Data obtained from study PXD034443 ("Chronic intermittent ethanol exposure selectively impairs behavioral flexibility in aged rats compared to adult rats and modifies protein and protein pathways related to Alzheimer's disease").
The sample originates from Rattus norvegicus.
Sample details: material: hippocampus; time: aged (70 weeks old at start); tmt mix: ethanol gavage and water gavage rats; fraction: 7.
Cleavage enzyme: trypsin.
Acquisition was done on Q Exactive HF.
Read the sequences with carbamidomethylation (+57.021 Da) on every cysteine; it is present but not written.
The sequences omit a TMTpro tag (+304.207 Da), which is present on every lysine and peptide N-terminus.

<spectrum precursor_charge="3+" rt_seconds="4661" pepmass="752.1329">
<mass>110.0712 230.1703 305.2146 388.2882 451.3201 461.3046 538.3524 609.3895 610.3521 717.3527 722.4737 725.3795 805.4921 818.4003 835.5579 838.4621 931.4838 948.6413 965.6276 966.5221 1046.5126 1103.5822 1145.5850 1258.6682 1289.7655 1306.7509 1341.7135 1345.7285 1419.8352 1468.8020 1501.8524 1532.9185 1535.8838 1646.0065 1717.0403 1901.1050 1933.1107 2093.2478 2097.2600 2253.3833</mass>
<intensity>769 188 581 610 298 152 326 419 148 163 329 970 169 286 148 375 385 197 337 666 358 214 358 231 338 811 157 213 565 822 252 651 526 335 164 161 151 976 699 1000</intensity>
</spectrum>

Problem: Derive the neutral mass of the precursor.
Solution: Applying (m/z − 1.00728) × 3 yields 2253.377 Da.

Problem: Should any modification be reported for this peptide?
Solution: Yes. On the peptide: deamidation on N6.

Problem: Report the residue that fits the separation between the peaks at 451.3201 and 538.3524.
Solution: The residue mass of serine (S) is 87.0320, which matches the gap of 87.0323.

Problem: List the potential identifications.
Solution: DLKPEN(deam)LLLASK
Estimated probability: 98%
Runners-up: nothing close

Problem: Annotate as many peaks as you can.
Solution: 1306.75 [b6]; 1532.92 [b8]; 305.21 [intact tag]; 1419.84 [b7]; 609.39 [y3]; 1289.77 [y9]; 965.63 [b3]; 1646.01 [b9]; 722.47 [y4]; 538.35 [y2]; 451.32 [y1]; 948.64 [y6]; 1717.04 [b10]; 835.56 [y5]

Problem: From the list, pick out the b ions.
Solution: b3, b6, b7, b8, b9 and b10.

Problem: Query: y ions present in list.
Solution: y1, y2, y3, y4, y5, y6 and y9.

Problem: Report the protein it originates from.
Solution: Calcium/calmodulin-dependent protein kinase type II subunit alpha (Camk2a, P11275), residues 135 to 146 (shared; other genes: 3).

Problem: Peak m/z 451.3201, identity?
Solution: m/z 451.3201 is assigned as y1, that is, the last residue (K), charge 1+.